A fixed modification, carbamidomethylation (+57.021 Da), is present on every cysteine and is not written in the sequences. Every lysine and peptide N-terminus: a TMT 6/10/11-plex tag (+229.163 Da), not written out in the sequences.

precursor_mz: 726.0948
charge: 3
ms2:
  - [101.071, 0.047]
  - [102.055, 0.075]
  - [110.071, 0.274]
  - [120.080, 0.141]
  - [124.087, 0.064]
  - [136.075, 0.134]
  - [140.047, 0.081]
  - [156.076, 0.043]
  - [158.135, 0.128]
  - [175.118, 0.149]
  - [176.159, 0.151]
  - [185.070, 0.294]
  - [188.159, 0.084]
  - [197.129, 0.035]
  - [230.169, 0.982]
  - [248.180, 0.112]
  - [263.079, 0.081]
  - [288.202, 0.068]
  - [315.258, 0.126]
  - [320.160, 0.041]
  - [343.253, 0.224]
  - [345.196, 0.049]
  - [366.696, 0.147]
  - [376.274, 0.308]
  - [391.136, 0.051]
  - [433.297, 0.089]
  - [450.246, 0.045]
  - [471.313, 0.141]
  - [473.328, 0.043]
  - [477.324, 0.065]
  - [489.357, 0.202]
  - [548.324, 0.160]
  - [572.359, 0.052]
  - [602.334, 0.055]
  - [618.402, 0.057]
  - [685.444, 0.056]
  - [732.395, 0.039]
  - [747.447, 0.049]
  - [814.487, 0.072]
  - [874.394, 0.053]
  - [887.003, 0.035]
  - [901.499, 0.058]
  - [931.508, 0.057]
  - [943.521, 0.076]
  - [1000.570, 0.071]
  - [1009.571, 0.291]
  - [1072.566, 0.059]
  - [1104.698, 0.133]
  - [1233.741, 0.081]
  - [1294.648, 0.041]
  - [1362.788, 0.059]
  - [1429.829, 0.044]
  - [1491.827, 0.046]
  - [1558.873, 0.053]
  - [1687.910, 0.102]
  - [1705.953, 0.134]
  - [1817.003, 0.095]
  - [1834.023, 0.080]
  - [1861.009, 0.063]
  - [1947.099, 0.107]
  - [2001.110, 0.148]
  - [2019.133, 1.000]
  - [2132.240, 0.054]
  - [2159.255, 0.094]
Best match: LQTLEEEKEELK [near certain, 99%]
Error: +0.9 ppm
Backbone bonds with an ion: 11 of 11
Stretches of unproven order: none
Fragment ions:
376.27	y(1)
489.36	y(2)
618.40	y(3)
747.45	y(4)
1104.70	y(5)
1233.74	y(6)
1362.79	y(7)
1491.83	y(8)
1705.95	y(10)
1834.02	y(11)
343.25	b(1)
471.31	b(2)
572.36	b(3)
685.44	b(4)
814.49	b(5)
943.52	b(6)
1072.57	b(7)
1429.83	b(8)
1558.87	b(9)
1687.91	b(10)
1817.00	y(11)-NH3
315.26	a(1)
101.07	imm. Q
102.06	imm. E
230.17	intact tag

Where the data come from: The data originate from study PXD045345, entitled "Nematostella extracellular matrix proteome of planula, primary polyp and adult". The sample is from Nematostella vectensis. Recorded for this sample: material: decellularized mesoglea (extracellular matrix). The protease used was trypsin. Run on Q Exactive.